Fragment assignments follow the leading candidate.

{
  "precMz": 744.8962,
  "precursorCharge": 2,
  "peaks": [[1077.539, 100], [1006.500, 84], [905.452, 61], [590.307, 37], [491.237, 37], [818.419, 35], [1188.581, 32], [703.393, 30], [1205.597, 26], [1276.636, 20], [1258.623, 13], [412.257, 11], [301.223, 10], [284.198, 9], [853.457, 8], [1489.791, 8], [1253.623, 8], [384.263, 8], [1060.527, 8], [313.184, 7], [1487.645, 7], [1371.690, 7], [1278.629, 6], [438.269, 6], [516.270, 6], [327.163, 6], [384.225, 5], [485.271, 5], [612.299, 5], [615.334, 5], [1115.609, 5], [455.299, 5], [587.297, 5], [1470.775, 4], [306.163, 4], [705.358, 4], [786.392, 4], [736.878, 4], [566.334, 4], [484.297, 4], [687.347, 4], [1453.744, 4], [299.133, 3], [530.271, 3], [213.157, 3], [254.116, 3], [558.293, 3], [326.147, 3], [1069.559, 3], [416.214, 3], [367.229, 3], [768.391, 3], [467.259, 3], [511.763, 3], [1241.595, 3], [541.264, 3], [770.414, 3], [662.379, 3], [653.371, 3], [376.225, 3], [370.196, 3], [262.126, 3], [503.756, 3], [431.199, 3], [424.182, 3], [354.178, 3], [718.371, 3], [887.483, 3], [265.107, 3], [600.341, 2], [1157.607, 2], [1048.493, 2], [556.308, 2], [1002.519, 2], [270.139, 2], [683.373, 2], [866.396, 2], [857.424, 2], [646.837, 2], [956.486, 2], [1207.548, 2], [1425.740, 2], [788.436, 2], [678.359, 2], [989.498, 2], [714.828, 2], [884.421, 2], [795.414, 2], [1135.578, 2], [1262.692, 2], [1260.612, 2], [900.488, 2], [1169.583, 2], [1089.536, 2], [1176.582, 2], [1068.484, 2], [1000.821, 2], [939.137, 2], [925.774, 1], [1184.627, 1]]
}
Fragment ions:
y2	306.16
y4	491.24
y5	590.31
y6	703.39
y7	818.42
y8	905.45
y9	1006.50
y9²⁺	503.76
y10	1077.54
y11	1205.60
y12	1276.64
b2	213.16
b3	284.20
b4	412.26
b8	786.39
y10-H2O²⁺	530.27
y11-NH3	1188.58
y12-H2O	1258.62
b6-H2O	566.33
b8-H2O	768.39
a4	384.26
int(LAQA)	384.23
Candidates:
* VLAQATSDLVNAMR (0.99)
Modified residues: none
Formula: C62H109N19O21S
Calculated mass: 1487.7766 Da
Mass error: +0.8 ppm
Share of listed intensity explained: 67%
Bonds covered: 10 of 13
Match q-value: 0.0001
Species: Homo sapiens
Observed mass: 1487.778 Da

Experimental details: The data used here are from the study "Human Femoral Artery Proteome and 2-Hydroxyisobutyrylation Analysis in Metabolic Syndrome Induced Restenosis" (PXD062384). The sample is from Homo sapiens. Protease used: trypsin. The instrument used was timsTOF Pro. Note that fragments of known charge are reported as if singly charged.